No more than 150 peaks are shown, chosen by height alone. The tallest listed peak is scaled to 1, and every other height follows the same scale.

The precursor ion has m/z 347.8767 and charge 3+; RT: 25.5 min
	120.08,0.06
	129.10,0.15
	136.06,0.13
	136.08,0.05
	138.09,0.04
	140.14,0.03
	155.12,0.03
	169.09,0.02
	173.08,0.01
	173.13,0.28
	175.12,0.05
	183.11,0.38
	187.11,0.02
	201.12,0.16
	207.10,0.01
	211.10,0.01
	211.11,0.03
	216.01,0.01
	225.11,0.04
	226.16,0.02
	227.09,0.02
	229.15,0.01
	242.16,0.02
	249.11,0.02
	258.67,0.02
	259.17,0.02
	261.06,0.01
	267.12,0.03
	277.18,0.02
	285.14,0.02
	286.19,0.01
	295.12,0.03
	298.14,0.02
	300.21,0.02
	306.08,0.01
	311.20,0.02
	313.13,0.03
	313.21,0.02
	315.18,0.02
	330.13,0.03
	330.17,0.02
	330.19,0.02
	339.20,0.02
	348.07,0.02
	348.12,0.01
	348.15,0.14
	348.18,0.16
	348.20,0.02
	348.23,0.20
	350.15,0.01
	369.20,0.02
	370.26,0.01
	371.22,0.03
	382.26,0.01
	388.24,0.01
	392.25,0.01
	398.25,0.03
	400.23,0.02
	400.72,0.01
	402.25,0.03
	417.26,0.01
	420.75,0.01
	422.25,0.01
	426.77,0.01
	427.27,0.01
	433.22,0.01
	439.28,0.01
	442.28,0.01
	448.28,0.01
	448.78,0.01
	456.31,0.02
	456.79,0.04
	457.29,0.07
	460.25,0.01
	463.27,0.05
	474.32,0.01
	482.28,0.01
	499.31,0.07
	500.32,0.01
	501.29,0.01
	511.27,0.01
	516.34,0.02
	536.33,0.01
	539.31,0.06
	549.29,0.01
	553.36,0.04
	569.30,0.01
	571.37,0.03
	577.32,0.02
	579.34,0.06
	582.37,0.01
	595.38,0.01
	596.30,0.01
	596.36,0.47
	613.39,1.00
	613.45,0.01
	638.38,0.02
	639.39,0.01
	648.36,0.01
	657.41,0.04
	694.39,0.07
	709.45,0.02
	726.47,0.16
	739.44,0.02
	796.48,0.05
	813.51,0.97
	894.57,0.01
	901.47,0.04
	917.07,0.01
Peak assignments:
y1	175.12
y3	388.24
y4	516.34
y4++	258.67
y5	613.39
y6	726.47
y7	813.51
y8++	456.79
y3-NH3	371.22
y4-NH3	499.31
y5-NH3	596.36
y6-NH3	709.45
y7-NH3	796.48
y7-H2O++	398.25
y8-H2O	894.57
y8-NH3++	448.28
b2-H2O	211.11
b3-H2O	298.14
a2	201.12
int. VS	187.11
int. PK	226.16
int. PKR	382.26
int. PKRG	439.28
y4-NH3 iso1	500.32
Assignment: EVSLPKRGR (99%)
Mods: none | Calculated mass: 1040.6091 Da | Explained intensity: 51% | Bond coverage: 7 of 8 | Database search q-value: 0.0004 | From protein: Bromodomain adjacent to zinc finger domain protein 1A (BAZ1A, Q9NRL2) | Protein positions: 1257-1265 | Order not shown by the fragments: R7-G8

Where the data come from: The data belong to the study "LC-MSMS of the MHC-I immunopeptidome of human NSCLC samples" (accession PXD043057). Organism(s): Homo sapiens. Sample conditions: material: lung tumor tissue; clinical group: non-small cell lung carcinoma; extract: MHC class I immunoprecipitation (W6/32), eluted peptides. These are peptides measured without any protease digest. Recorded on orbitrap.